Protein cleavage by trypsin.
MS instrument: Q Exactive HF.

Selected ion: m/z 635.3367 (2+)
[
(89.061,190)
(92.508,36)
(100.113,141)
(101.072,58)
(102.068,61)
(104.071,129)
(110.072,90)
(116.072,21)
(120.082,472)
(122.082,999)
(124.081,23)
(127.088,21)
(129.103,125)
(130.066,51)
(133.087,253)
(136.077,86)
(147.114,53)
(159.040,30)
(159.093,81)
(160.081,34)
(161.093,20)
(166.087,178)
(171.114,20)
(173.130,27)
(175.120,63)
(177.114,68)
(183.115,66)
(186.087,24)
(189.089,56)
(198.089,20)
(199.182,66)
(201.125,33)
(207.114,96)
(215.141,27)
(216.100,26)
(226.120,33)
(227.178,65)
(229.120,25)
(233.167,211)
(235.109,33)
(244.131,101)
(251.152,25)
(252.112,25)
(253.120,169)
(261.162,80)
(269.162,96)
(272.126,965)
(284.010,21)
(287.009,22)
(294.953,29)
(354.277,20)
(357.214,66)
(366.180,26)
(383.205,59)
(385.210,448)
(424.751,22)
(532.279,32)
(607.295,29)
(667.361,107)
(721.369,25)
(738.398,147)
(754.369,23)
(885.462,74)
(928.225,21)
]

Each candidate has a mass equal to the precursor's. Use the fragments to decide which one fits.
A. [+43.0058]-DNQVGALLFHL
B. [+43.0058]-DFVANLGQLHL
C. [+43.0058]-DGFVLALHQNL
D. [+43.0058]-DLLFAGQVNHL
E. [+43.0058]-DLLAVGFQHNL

D, i.e. [+43.0058]-DLLFAGQVNHL. b and y ions that find a matching peak: 3 for A, 2 for B, 1 for C, 9 for D and 5 for E.

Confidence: 0.90
Peaks accounted for:
ion	m/z
immonium Q	101.072
immonium H	110.072
immonium F	120.082
b1	159.040
GQ internal	186.087
LL-CO internal	199.182
LL internal	227.178
LF-CO internal	233.167
a2	244.131
y2-H2O	251.152
NH internal	252.112
LF internal	261.162
y2	269.162
b2	272.126
a3	357.214
y3-NH3	366.180
y3	383.205
b3	385.210
b4	532.279
y6	667.361
y7-NH3	721.369
y7	738.398
y8	885.462